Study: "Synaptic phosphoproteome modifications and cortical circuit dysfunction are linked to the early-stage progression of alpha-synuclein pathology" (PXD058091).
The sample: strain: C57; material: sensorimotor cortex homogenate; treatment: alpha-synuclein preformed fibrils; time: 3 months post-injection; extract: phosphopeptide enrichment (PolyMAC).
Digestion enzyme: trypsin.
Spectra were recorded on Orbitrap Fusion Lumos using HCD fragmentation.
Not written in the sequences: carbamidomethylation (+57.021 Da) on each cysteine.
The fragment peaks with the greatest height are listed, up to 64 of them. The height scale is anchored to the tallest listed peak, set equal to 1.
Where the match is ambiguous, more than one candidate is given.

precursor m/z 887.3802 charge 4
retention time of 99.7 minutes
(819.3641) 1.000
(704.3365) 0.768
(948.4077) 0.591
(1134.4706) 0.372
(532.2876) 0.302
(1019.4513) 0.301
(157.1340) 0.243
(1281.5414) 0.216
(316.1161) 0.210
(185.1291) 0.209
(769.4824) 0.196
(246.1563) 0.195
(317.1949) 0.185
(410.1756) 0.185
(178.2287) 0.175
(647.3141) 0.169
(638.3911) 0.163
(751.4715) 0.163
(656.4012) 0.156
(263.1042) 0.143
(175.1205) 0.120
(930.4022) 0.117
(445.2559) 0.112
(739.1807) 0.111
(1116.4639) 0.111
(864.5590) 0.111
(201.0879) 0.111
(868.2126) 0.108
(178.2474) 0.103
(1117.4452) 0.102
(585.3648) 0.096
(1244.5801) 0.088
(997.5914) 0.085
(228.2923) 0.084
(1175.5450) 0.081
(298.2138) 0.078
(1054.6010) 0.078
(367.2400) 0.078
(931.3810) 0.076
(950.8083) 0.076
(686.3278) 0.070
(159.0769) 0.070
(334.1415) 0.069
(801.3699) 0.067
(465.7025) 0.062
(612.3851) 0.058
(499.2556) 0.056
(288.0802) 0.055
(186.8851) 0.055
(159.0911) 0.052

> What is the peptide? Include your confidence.
ALLGTSLLLDGVES[Phospho]ES[Phospho]DEEFFDAEDGDSQAAR, 98%

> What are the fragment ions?
157.1340: a2, 159.0769: GT internal, 175.1205: y1, 185.1291: b2, 201.0879: AE internal, 246.1563: y2, 263.1042: FD internal, 298.2138: b3, 316.1161: DAE internal, 317.1949: y3, 334.1415: FDA internal, 410.1756: FFD internal, 445.2559: y4, 465.7025: y9-H2O(2+), 532.2876: y5, 638.3911: b7-H2O, 647.3141: y6, 656.4012: b7, 686.3278: y7-H2O, 704.3365: y7, 751.4715: b8-H2O, 769.4824: b8, 819.3641: y8, 864.5590: b9-H2O, 930.4022: y9-H2O, 931.3810: y9-NH3, 948.4077: y9, 997.5914: b10, 1019.4513: y10, 1116.4639: y11-H2O, 1117.4452: y11-NH3, 1134.4706: y11, 1281.5414: y12

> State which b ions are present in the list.
b2, b3, b7, b8 and b10.

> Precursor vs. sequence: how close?
Calculation gives m/z 887.3735, hence an error of +7.6 ppm.